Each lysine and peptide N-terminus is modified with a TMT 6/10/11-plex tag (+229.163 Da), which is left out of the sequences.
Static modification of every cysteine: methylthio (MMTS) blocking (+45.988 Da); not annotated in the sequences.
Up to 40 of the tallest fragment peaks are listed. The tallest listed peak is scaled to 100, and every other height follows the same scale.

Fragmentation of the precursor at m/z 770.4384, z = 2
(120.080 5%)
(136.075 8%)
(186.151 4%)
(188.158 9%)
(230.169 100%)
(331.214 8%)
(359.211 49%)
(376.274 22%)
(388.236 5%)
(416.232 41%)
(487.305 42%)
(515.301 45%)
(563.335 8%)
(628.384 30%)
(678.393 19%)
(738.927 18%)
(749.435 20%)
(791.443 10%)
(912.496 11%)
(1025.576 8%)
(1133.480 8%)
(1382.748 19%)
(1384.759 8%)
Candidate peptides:
1. EGVLYAGSGTK (high)
Modified residues: only the fixed ones
Molecular formula: C63[13C]8H116N14[15N]2O21
Calculated mass: 1538.8710 Da
Error: -5.7 ppm
Matched intensity: 84%
Peaks accounted for:
(120.080 5%) [none]
(136.075 8%) [immonium Y]
(186.151 4%) [none]
(188.158 9%) [none]
(230.169 100%) [intact tag]
(331.214 8%) [a1]
(359.211 49%) [b1]
(376.274 22%) [y1]
(388.236 5%) [a2]
(416.232 41%) [b2]
(487.305 42%) [a3]
(515.301 45%) [b3]
(563.335 8%) [none]
(628.384 30%) [b4]
(678.393 19%) [y5]
(738.927 18%) [none]
(749.435 20%) [y6]
(791.443 10%) [b5]
(912.496 11%) [y7]
(1025.576 8%) [y8]
(1133.480 8%) [none]
(1382.748 19%) [none]
(1384.759 8%) [none]

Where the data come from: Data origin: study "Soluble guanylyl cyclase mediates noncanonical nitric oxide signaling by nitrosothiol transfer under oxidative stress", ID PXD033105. Species listed for the study: Mus musculus and Rattus norvegicus. The study asks how soluble guanylyl cyclase (GC1) alpha subunit transfers nitrosothiols to other proteins (transnitrosation) under oxidative stress, including to oxidized thioredoxin 1 and RhoA. Cysteine S-nitrosation targets were identified by TMT-labelled quantitative proteomics with biotin-switch enrichment of modified peptides. The proteins underwent trypsin digestion. Data were collected on Q Exactive HF.